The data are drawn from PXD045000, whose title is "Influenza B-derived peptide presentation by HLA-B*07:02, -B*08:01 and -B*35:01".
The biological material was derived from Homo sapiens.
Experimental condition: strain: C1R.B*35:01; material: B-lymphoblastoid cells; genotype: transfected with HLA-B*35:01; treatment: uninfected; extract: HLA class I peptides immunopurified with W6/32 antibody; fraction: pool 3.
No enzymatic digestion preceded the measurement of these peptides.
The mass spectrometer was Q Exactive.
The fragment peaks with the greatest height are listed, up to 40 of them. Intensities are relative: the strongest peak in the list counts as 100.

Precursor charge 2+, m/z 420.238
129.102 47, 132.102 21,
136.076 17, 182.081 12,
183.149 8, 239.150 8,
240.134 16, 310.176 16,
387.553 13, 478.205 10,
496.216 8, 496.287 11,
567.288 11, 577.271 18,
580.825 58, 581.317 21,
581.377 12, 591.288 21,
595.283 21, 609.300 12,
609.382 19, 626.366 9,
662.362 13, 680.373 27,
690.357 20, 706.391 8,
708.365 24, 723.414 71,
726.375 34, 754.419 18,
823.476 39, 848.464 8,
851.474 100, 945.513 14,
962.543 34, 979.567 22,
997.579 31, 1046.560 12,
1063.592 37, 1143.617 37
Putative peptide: LPSHSSVL
Match probability: 75%
Next best: LPSHSSVI [15%]
These differ only by I and L, which have the same mass.
Assignments (first sequence): y1 at 132.102, a2 at 183.149, b6-18 at 591.288, b6 at 609.300, a7 at 680.373, b7-18 at 690.357, b7 at 708.365, y7 at 726.375